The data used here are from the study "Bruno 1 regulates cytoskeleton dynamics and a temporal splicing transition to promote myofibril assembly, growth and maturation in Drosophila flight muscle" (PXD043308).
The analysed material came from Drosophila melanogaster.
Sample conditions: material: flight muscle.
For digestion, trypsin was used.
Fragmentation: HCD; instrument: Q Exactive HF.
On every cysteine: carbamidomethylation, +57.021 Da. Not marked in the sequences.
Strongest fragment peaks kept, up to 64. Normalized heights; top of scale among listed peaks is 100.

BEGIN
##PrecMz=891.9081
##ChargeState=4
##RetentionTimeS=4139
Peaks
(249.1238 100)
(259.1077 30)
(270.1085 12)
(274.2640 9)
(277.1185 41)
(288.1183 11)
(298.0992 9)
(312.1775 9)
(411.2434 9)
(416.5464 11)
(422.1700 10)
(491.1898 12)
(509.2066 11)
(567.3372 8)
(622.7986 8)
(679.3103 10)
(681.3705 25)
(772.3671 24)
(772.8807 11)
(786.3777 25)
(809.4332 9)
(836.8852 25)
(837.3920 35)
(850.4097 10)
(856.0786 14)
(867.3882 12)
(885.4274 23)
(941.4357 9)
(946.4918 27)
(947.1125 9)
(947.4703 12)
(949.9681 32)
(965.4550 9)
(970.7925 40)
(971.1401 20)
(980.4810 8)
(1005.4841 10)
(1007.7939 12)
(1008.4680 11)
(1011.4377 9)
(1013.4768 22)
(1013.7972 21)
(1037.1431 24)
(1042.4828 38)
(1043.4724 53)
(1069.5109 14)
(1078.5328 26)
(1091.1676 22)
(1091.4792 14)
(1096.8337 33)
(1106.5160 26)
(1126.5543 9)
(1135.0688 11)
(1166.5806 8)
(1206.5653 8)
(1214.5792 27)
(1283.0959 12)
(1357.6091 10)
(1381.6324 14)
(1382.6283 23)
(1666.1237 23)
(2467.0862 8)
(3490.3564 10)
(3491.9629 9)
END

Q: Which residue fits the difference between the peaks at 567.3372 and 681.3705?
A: It works out to 114.0333, which fits asparagine (N) (residue mass 114.0429).

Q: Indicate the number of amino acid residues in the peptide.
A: Residues: 30.

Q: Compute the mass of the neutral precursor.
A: A neutral mass of 3563.603 Da follows from (m/z − 1.00728) × 4.

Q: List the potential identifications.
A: {"EFYSEADASHCIQQILESVNHCHQNGVVHR": "99%"}

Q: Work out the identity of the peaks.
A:
312.1775	y2
411.2434	y3
567.3372	y5
681.3705	y6
809.4332	y7
946.4918	y8
1106.5160	y9
1357.6091	y11
679.3103	y11^2+
772.3671	y13^2+
836.8852	y14^2+
949.9681	y16^2+
1214.5792	y20^2+
1283.0959	y21^2+
1013.4768	y26^3+
1042.4828	y27^3+
1096.8337	y28^3+
277.1185	b2
1011.4377	b17^2+
1005.4841	y17-NH3^2+
1069.5109	y18-NH3^2+
259.1077	b2-H2O
422.1700	b3-H2O
509.2066	b4-H2O
249.1238	a2
270.1085	SEA-H2O internal
288.1183	SEA internal
837.3920	y14^2+ M+1

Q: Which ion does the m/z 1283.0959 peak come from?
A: The identity of the m/z 1283.0959 peak is y21^2+: the last 21 residues (HCIQQILESVNHCHQNGVVHR), charge 2+.